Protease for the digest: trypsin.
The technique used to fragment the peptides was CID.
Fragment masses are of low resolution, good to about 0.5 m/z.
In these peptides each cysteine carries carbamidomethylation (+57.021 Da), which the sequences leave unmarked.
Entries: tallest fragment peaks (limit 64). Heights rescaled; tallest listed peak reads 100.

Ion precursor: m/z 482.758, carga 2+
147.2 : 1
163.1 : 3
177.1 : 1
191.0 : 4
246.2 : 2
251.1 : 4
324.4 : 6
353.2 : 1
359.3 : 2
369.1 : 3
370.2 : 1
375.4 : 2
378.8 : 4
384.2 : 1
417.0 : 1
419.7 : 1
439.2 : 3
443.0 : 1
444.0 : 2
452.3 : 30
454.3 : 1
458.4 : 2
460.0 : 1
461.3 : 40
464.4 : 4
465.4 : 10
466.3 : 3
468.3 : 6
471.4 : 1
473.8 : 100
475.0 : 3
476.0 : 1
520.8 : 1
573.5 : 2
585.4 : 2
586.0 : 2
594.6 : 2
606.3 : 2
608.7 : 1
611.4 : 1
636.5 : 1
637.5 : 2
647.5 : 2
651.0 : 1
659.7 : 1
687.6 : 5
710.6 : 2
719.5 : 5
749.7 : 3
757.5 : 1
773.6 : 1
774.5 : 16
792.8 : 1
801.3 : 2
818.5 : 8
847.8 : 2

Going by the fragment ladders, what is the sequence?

The precursor has m/z 482.758 and charge 2+, which gives a neutral mass of 963.501 Da.

The y series is read from the C-terminus and starts from water plus a proton (19.018):
y 359.3: +340.3 = unidentified residues
y 687.6: +328.3 = unidentified residues
y 774.5: +86.9 = S
Last y ion to MH+: 190.0 = unidentified residues

The b ladder begins at 1.007 (a proton) and is read from the N-terminus:
b 191.0: +190.0 = unidentified residues
b 606.3: +415.3 = unidentified residues
b 719.5: +113.2 = L/I
b 818.5: +99.0 = V
Between the last b ion and the whole peptide (MH+ - H2O): 128.0 = K/Q

That gives [190.0]S[328.3]LV(K/Q); these steps do not settle the rest. L = Leu or Ile.

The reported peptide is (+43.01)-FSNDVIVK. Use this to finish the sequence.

The gap of 190.0 is (+43.01)-F, calculated 190.074.
The gap of 328.3 is NDV, calculated 328.138.
Calculated mass 963.503 Da; observed 963.501 Da.

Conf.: very likely, 90%
Annotated peaks:
  359.3 y3
  687.6 y6
  774.5 y7
  191.0 b1
  606.3 b5
  719.5 b6
  818.5 b7
  378.8 y7-H2O++
  163.1 a1
  473.8 parent-H2O++